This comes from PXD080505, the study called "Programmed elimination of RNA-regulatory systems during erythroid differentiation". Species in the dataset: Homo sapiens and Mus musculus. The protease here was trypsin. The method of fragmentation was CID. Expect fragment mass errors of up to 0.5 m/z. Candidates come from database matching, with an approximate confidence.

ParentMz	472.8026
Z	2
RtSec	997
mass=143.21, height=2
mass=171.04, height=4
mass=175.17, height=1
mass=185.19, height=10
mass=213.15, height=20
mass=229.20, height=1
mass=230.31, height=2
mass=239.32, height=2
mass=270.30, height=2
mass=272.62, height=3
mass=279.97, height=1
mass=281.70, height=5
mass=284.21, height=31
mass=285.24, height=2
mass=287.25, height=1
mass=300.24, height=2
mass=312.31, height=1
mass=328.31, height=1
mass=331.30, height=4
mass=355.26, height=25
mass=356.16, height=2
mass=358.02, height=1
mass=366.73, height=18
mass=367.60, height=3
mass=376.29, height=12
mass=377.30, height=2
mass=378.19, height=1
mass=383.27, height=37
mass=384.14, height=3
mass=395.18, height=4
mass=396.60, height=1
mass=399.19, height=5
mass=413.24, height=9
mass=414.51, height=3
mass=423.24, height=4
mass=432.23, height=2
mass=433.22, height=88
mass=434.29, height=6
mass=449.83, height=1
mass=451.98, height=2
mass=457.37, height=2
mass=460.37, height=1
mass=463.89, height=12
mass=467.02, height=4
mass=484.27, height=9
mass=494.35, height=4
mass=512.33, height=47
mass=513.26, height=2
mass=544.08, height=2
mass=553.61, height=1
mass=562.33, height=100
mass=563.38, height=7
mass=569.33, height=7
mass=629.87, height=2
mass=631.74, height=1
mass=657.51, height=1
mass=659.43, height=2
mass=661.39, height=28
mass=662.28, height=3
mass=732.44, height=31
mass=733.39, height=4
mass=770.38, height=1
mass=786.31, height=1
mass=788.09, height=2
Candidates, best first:
  VLAVEGK(+229.16) (prob. 0.99)
Modified residues: a TMT 6/10/11-plex tag on K7
Molecular formula: C40[13C]4H78N9[15N]O12
Mass error: +0.1 ppm
Explained intensity: 86%
Bonds covered: 6 of 6
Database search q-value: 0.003
Order not fixed by the main ion series: none
Interpreted peaks: 376.29 -> y1, 433.22 -> y2, 562.33 -> y3, 661.39 -> y4, 331.30 -> y4^2, 732.44 -> y5, 366.73 -> y5^2, 423.24 -> y6^2, 213.15 -> b2, 284.21 -> b3, 383.27 -> b4, 512.33 -> b5, 569.33 -> b6, 494.35 -> b5-18, 185.19 -> a2, 355.26 -> a4, 484.27 -> a5, 463.89 -> precursor-18^2, 377.30 -> y1 isotope, 384.14 -> b4 isotope, 434.29 -> y2 isotope, 513.26 -> b5 isotope, 563.38 -> y3 isotope, 662.28 -> y4 isotope, 733.39 -> y5 isotope